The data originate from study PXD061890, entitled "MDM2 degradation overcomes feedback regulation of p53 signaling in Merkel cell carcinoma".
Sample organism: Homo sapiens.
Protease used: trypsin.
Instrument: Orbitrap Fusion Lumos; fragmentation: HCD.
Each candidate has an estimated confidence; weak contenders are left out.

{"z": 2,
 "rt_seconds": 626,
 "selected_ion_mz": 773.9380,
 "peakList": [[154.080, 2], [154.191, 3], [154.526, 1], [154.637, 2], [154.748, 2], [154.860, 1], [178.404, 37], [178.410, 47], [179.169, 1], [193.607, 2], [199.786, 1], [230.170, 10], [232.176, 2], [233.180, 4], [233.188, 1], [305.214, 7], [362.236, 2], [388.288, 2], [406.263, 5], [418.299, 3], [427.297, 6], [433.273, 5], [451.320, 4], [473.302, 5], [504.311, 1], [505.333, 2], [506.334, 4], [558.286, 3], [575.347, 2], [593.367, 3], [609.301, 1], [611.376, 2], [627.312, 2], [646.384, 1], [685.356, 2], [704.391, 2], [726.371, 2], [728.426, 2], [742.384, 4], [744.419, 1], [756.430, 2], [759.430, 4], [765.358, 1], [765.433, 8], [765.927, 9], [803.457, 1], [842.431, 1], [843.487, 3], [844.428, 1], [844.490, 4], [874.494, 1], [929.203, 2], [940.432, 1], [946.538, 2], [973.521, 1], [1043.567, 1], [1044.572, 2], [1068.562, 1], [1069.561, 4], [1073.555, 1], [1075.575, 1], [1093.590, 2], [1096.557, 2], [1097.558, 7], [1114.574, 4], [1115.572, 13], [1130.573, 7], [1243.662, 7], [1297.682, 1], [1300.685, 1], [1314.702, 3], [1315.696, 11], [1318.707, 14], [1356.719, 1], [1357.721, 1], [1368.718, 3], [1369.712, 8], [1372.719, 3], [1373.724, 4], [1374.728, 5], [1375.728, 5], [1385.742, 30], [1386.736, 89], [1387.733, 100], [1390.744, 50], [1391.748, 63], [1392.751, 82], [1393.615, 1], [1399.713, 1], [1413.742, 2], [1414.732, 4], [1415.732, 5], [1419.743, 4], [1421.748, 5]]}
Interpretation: [TMTpro]-QAAEVAAEK[TMTpro] with a sodium ion in place of a proton (+21.982 Da) (unlocalised) (tentative, 40%)
Measured neutral mass: 1545.861 Da
Annotation:
| m/z | ion |
|---|---|
| 305.214 | whole tag |
| 433.273 | b1 |
| 451.320 | y1 |
| 504.311 | b2 |
| 575.347 | b3 |
| 704.391 | b4 |
| 744.419 | y4 |
| 803.457 | b5 |
| 843.487 | y5 |
| 874.494 | b6 |
| 1043.567 | y7 |
| 1068.562 | a8 |
| 1096.557 | b8 |